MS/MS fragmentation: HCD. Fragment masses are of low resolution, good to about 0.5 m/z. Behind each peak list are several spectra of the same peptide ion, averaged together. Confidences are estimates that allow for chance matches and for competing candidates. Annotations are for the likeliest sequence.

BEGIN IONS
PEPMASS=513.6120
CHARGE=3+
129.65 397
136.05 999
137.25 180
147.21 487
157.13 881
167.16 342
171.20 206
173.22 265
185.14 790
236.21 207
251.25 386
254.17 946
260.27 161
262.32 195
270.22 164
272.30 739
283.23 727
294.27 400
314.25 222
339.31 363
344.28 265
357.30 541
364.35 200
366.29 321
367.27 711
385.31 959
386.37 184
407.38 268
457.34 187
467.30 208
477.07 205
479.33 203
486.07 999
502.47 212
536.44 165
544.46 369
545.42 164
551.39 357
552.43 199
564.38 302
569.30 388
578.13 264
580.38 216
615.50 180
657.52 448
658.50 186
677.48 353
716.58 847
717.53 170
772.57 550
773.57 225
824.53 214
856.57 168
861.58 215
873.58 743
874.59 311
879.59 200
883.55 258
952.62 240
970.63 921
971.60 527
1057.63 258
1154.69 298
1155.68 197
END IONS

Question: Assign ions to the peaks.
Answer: 147.21 = y1 | 294.27 = y2 | 407.38 = y3 | 544.46 = y4 | 657.52 = y5 | 772.57 = y6 | 873.58 = y7 | 970.63 = y8 | 486.07 = y8(2+) | 1057.63 = y9 | 1154.69 = y10 | 578.13 = y10(2+) | 185.14 = b2 | 272.30 = b3 | 385.31 = b4 | 569.30 = b6 | 856.57 = y7-NH3 | 952.62 = y8-H2O | 477.07 = y8-H2O(2+) | 167.16 = b2-H2O | 254.17 = b3-H2O | 367.27 = b4-H2O | 551.39 = b6-H2O | 157.13 = a2 | 386.37 = b4 isotope | 545.42 = y4 isotope | 658.50 = y5 isotope | 773.57 = y6 isotope | 874.59 = y7 isotope | 971.60 = y8 isotope | 1155.68 = y10 isotope

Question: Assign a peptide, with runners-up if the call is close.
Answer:
* PSSLPSPTDLHLFK [99%]

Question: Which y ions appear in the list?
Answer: y1, y2, y3, y4, y5, y6, y7, y8, y9 and y10.

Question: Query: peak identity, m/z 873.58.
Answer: Peak at m/z 873.58, assigned y7: the last 7 residues (TDLHLFK), charge 1+.

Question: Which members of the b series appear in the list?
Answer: b2, b3, b4 and b6.